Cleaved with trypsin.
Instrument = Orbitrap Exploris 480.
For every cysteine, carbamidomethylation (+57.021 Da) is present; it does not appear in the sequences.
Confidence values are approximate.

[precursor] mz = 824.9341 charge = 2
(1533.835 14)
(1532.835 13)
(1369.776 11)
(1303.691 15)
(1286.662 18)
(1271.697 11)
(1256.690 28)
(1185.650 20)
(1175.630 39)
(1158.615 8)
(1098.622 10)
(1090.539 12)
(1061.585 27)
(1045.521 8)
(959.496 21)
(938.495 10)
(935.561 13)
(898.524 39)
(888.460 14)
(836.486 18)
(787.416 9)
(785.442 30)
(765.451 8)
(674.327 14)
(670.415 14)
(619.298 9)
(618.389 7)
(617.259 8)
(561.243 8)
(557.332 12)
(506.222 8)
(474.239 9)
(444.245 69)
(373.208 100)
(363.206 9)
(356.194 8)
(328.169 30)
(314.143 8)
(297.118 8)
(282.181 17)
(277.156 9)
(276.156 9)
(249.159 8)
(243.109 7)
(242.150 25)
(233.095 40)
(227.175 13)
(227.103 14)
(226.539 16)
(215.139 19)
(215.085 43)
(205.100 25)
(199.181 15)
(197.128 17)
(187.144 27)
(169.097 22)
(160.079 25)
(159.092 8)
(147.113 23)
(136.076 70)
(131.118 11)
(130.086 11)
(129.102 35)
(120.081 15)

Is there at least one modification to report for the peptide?
None to report.

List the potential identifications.
MTLQNYIDLIAPEK - 99%

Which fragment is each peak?
129.10 y1-18 | 130.09 y1-17 | 136.08 imm. Y | 147.11 y1 | 169.10 internal AP | 199.18 internal LI-28 | 205.10 a2 | 215.09 b2-18 | 227.10 internal PE | 227.18 internal LI | 233.10 b2 | 242.15 internal LQ | 243.11 internal QN | 249.16 internal YI-28 | 276.16 y2 | 277.16 internal YI | 282.18 internal IAP | 328.17 b3-18 | 356.19 internal LQN | 373.21 y3 | 444.25 y4 | 474.24 b4 | 506.22 internal NYID | 557.33 y5 | 670.42 y6 | 785.44 y7 | 898.52 y8 | 1061.59 y9 | 1175.63 y10 | 1286.66 y11-17 | 1303.69 y11
Probably mixed in: LTENAQPAIYLASYVAFTELKK (3+, m/z 824.11): 215.14 b2 | 765.45 y6 | 836.49 y7 | 935.56 y8 | 938.50 b9 | 1098.62 y9 | 1185.65 y10 | 1256.69 y11 | 1369.78 y12 | 1532.84 y13